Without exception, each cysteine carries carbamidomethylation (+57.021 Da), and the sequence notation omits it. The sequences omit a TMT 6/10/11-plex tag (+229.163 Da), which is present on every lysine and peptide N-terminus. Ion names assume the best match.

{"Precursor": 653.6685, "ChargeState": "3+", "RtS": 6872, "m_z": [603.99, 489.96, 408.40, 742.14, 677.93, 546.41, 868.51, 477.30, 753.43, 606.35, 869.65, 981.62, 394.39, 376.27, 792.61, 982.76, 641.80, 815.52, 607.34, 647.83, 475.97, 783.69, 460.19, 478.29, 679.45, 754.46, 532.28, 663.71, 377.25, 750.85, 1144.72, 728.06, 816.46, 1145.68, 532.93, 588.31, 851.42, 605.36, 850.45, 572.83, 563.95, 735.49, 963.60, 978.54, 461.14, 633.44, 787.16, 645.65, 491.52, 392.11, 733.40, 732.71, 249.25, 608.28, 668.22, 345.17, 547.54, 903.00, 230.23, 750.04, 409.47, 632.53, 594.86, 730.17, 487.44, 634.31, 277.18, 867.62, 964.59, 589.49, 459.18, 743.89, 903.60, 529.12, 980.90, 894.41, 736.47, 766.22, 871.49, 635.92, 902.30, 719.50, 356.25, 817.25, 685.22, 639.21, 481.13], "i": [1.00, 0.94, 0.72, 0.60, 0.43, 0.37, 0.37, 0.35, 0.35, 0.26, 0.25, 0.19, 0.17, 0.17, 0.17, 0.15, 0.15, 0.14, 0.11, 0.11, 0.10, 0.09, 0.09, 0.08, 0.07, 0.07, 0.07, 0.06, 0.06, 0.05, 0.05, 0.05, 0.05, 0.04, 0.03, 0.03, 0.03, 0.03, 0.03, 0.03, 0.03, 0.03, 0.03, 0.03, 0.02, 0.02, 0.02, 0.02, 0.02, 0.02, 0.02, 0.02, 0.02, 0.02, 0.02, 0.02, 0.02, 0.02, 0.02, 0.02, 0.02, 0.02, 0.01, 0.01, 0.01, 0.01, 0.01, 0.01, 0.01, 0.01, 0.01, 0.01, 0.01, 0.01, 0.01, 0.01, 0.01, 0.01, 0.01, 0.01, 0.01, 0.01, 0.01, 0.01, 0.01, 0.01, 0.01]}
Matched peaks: 376.27 (y(1) +K) | 477.30 (y(2) +T) | 606.35 (y(3) +E) | 753.43 (y(4) +F) | 868.51 (y(5) +D) | 981.62 (y(6) +I) | 491.52 (y(6)^2) | 1144.72 (y(7) +Y) | 572.83 (y(7)^2) | 641.80 (y(8)^2 +H) | 750.85 (y(10)^2 +FA) | 460.19 (b(2) +DD) | 815.52 (b(5) +FAH) | 408.40 (b(5)^2) | 978.54 (b(6) +Y) | 489.96 (b(6)^2) | 546.41 (b(7)^2 +I) | 603.99 (b(8)^2 +D) | 742.14 (b(10)^2 +FE) | 792.61 (b(11)^2 +T) | 588.31 (y(3)-18) | 735.49 (y(4)-18) | 850.45 (y(5)-18) | 851.42 (y(5)-17) | 963.60 (y(6)-18) | 563.95 (y(7)-18^2) | 647.83 (p-18^3) | 461.14 (b(2) 13C) | 478.29 (y(2) 13C) | 589.49 (y(3)-18 13C) | 736.47 (y(4)-18 13C) | 754.46 (y(4) 13C) | 816.46 (b(5) 13C) | 869.65 (y(5) 13C) | 964.59 (y(6)-18 13C) | 982.76 (y(6) 13C) | 1145.68 (y(7) 13C)
Candidate peptides: {"DDFAHYIDFETK": "99%"}
Modified residues: only the fixed ones; Elemental formula: C85[13C]8H133N17[15N]2O27; Precursor error: +0.5 ppm; Bond coverage: 9 of 11; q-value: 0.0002; Source protein: U3 small nucleolar RNA-associated protein 6 (PAPYR_1408, A0ABQ8USW3); Precursor neutral mass: 1957.984 Da

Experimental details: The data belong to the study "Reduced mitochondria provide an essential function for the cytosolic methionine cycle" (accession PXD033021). The sample analysed here came from Paratrimastix pyriformis. The sample: material: cells; tmt channels: differential centrifugation subcellular fractions (LOPIT). The protease used was trypsin. Data were collected with CID fragmentation on Orbitrap Fusion. The fragment scans are low resolution (about ±0.5 m/z).